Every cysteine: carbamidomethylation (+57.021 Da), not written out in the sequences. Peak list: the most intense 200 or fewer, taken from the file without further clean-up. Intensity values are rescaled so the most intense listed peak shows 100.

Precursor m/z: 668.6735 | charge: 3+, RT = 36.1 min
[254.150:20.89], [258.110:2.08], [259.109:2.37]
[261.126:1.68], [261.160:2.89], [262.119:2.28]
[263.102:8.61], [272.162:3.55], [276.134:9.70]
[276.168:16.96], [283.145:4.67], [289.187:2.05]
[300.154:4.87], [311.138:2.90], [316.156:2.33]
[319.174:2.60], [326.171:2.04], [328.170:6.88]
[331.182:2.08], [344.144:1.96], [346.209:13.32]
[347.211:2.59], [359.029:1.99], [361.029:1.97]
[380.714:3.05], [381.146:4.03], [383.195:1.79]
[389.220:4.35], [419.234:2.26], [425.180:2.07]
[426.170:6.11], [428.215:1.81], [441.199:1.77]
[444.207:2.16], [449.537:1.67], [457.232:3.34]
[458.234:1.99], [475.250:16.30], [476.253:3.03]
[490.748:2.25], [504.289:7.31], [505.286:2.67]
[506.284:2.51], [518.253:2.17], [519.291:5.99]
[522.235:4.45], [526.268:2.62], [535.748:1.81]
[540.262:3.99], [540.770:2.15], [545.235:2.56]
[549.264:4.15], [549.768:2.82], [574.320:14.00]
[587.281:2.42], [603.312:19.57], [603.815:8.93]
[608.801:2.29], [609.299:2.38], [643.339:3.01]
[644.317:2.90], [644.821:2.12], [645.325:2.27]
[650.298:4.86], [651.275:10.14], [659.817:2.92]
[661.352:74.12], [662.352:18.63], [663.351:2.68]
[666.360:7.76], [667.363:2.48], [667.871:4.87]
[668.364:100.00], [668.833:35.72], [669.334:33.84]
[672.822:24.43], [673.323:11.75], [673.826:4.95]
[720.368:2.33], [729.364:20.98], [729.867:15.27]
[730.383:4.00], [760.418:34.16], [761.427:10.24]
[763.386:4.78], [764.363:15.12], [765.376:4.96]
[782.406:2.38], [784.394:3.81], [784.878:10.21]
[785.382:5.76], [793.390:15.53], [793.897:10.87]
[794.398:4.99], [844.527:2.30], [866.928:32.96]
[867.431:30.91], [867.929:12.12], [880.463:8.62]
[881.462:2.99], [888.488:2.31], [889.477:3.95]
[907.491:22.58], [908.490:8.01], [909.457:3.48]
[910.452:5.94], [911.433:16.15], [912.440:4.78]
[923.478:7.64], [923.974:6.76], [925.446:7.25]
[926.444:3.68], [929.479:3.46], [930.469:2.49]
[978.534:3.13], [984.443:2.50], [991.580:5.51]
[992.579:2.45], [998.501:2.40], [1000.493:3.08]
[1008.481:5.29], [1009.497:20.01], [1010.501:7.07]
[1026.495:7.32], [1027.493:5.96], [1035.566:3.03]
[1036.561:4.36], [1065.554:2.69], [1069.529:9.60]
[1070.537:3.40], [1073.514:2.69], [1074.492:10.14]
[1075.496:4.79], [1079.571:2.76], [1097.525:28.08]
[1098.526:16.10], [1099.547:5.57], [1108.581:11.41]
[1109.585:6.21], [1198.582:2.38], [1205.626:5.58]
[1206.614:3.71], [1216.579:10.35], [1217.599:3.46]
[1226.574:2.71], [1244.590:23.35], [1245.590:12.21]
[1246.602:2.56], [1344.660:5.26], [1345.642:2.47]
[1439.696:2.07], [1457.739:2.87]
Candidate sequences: {"GTIFQLGADTAFVSVEGAAK, carrying a sodium ion in place of a proton (+21.982 Da) at an undetermined site": "probable, 90%"}
Taxon: Myxococcus xanthus; Neutral mass: 2002.999 Da
Peak assignments: 254.150 = b3-H2O, 258.110 = int(EGA), 261.160 = int(IF), 272.162 = b3, 276.134 = int(FQ), 289.187 = y3, 331.182 = y7(2+), 346.209 = y4, 347.211 = y4+i, 380.714 = y8(2+), 389.220 = int(IFQ), 419.234 = b4, 457.232 = y5-H2O, 458.234 = y5-H2O+i, 475.250 = y5, 476.253 = y5+i, 574.320 = y6, 608.801 = y12(2+), 609.299 = y12(2+)+i, 643.339 = b6-NH3, 644.317 = y13(2+), 644.821 = y13(2+)+i, 645.325 = y13(2+)+2i, 661.352 = y7, 662.352 = y7+i, 663.351 = y7+2i, 672.822 = y14(2+), 673.323 = y14(2+)+i, 673.826 = y14(2+)+2i, 720.368 = y15-H2O(2+), 729.364 = y15(2+), 729.867 = y15(2+)+i, 760.418 = y8, 761.427 = y8+i, 784.394 = y16-H2O(2+), 784.878 = y16-NH3(2+), 785.382 = y16-NH3(2+)+i, 793.390 = y16(2+), 793.897 = y16(2+)+i, 794.398 = y16(2+)+2i, 866.928 = y17(2+), 867.431 = y17(2+)+i, 867.929 = y17(2+)+2i, 889.477 = y9-H2O, 907.491 = y9, 908.490 = y9+i, 923.478 = y18(2+), 923.974 = y18(2+)+i, 925.446 = b9, 926.444 = b9+i, 978.534 = y10, 1008.481 = b10-H2O, 1026.495 = b10, 1027.493 = b10+i, 1069.529 = a11, 1070.537 = a11+i, 1079.571 = y11, 1097.525 = b11, 1098.526 = b11+i, 1198.582 = y12-H2O, 1216.579 = y12, 1226.574 = b12-H2O, 1244.590 = b12, 1245.590 = b12+i, 1246.602 = b12+2i, 1344.660 = y14, 1439.696 = y15-H2O, 1457.739 = y15

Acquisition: Sample: Myxococcus xanthus DK 1622. Conditions of this sample: strain: DK1622 background; material: cells. Protein digestion was performed with trypsin. Instrument: Orbitrap Exploris 480; fragmentation: HCD.